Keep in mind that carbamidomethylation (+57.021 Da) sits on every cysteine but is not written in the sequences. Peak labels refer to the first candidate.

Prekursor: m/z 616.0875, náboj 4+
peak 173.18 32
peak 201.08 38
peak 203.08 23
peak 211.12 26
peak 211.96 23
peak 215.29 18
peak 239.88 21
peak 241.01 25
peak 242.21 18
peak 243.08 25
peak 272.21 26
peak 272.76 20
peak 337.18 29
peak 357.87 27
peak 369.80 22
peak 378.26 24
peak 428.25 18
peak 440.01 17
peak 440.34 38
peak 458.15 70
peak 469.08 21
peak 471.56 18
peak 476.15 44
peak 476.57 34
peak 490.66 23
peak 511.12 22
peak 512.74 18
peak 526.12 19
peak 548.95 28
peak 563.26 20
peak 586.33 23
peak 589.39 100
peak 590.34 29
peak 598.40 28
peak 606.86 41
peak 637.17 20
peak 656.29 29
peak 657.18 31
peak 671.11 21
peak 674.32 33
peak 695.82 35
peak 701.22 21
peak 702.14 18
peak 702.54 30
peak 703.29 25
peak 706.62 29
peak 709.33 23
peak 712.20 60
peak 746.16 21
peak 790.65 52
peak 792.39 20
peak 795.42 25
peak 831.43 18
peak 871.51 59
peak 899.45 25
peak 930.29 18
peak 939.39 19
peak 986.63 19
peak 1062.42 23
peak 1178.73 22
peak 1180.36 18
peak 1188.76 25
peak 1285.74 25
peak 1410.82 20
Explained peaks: 476.15 y4, 589.39 y5 +L, 702.54 y6 +I, 831.43 y7 +E, 695.82 y12++, 792.39 y21+++, 201.08 b2 +SL, 458.15 b4 +KE, 674.32 b6 +ES, 701.22 b13++, 243.08 y2-NH3, 440.34 b4-H2O, 656.29 b6-H2O, 871.51 b16-H2O++, 173.18 a2, 590.34 y5 iso1
Rank 1: SLKEESVEAVKSLETEILESLK 99%
Modified residues: none | Theoretical neutral mass: 2460.3211 Da | Matched intensity: 35% | Bonds covered: 10 of 21 | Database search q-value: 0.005 | From protein: Nestin (NES, P48681) | Protein positions: 809-830 | Protein's organism: Homo sapiens | Measured neutral mass: 2460.321 Da

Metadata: This sample is of Homo sapiens origin. The sample: strain: U2OS; material: cell lysate immunoprecipitate; treatment: neocarzinostatin; time: 30 min; antibody: S2P-RNAPII; extract: immunoprecipitation, on-bead digestion. Cleaved with trypsin. The mass spectrometer used was Orbitrap Fusion Lumos, with HCD as the fragmentation method. MS2 resolution: low (0.5 m/z tolerance).